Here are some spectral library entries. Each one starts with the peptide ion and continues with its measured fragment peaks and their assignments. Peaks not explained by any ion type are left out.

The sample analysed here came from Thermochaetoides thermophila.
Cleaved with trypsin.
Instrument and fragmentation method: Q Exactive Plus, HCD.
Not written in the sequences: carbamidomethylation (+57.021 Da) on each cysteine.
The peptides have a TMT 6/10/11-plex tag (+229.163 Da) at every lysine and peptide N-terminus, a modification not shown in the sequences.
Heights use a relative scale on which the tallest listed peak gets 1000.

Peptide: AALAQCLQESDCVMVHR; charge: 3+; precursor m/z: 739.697
(110.071 63) Imm-H
(133.043 349) Imm-C(cam)
(175.119 241) y(1)
(200.103 79) internal AQ
(214.155 70) internal LQ-CO
(230.170 154) cleaved tag
(242.149 99) internal LQ
(258.108 112) internal QE
(295.150 59) y(2)-NH3
(312.177 256) y(2)
(372.243 164) b(2)
(402.180 61) internal QCL
(411.245 183) y(3)
(485.327 628) b(3)
(542.286 292) y(4)
(556.365 866) b(4)
(621.771 66) y(10)-H2O²⁺
(622.266 66) y(10)-NH3²⁺
(641.349 114) y(5)
(656.432 101) a(5)
(684.423 1000) b(5)
(801.385 368) y(6)
(816.459 158) a(6)
(844.453 729) b(6)
(916.412 298) y(7)
(957.538 286) b(7)
(1003.443 723) y(8)
(1085.593 115) b(8)
(1114.474 116) y(9)-H2O
(1132.486 620) y(9)
(1242.535 76) y(10)-H2O
(1243.520 232) y(10)-NH3
(1260.544 372) y(10)
(1373.628 86) y(11)
How sure: near certain, 99%